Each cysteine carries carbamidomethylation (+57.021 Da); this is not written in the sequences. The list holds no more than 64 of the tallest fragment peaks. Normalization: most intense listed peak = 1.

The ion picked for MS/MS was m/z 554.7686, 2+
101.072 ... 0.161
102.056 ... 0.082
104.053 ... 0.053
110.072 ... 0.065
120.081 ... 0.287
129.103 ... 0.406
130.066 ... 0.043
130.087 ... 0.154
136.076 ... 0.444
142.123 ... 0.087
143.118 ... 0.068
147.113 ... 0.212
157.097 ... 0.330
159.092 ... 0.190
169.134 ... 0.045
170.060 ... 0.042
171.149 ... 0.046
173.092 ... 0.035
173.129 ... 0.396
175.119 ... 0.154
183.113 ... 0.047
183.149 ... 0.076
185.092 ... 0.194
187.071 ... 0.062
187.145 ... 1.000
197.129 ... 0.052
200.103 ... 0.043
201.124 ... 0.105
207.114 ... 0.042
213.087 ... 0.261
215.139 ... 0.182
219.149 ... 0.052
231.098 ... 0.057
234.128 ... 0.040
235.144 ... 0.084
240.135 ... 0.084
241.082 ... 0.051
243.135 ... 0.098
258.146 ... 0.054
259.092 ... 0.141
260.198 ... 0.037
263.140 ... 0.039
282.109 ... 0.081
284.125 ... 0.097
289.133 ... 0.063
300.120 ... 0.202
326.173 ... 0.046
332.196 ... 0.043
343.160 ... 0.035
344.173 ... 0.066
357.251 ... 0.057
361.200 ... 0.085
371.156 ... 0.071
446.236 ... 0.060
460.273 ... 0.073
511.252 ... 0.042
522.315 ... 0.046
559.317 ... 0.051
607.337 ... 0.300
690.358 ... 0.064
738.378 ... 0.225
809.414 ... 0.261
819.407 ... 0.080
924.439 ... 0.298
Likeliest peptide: SPDAMFVWR
ID confidence: fairly confident
Mods: none | Chemical formula: C51H73N13O13S | Share of listed intensity explained: 36% | Cleavages seen: 8 of 8 | Order not fixed by the main ion series: none
Ion assignments: 104.053 [imm. M], 120.081 [imm. F], 157.097 [a2], 159.092 [imm. W], 175.119 [y1], 185.092 [b2], 282.109 [b3-H2O], 284.125 [int(PDA)], 300.120 [b3], 343.160 [a4], 344.173 [y2-NH3], 361.200 [y2], 371.156 [b4], 460.273 [y3], 511.252 [y8++], 607.337 [y4], 738.378 [y5], 809.414 [y6], 924.439 [y7]

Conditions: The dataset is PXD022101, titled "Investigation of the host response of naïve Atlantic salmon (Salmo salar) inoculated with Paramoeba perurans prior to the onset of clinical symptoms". The sample was obtained from Salmo salar. The sample: material: blood serum. For digestion, trypsin was used. The mass spectrometer used was Q Exactive, with HCD as the fragmentation method.